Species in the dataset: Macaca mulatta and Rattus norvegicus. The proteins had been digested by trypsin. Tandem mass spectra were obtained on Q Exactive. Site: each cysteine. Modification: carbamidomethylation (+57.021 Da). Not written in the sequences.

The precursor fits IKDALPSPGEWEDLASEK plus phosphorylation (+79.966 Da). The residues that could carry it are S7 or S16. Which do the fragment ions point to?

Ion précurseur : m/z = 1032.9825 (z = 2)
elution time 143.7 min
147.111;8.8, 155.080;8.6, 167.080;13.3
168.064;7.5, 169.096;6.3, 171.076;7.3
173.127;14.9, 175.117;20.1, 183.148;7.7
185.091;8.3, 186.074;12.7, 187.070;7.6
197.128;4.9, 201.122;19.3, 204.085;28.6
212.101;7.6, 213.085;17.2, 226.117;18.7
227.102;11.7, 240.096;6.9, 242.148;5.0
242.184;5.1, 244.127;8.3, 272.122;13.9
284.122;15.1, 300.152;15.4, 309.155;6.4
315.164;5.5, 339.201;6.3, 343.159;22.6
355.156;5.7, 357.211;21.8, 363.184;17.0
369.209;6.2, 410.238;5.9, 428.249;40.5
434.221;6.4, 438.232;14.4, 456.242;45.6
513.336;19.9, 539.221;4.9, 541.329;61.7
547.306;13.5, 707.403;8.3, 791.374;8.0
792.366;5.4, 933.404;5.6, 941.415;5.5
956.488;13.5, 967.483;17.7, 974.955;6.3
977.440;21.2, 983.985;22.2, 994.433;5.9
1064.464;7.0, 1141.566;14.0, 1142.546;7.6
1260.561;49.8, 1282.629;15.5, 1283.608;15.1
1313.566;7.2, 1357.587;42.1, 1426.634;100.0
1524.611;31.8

What is seen for y3 at 363.184, y8 at 977.440 and y11 at 1260.561 fits S7 and does not fit S16. site: S7 | peptide: IKDALPS[Phospho]PGEWEDLASEK.

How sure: confident
Peak labels:
* 147.111 = y1
* 363.184 = y3
* 434.221 = y4
* 547.306 = y5
* 791.374 = y7
* 977.440 = y8
* 1260.561 = y11
* 1524.611 = y13
* 242.184 = b2
* 357.211 = b3
* 428.249 = b4
* 541.329 = b5
* 1426.634 = y13-H3PO4
* 339.201 = b3-H2O
* 410.238 = b4-H2O
* 707.403 = b7-H3PO4
* 513.336 = a5
* 983.985 = parent-H3PO4²⁺
* 155.080 = int(PG)
* 187.070 = int(DA)
* 244.127 = int(KD)
* 284.122 = int(PGE)
* 300.152 = int(DAL)
* 315.164 = int(KDA)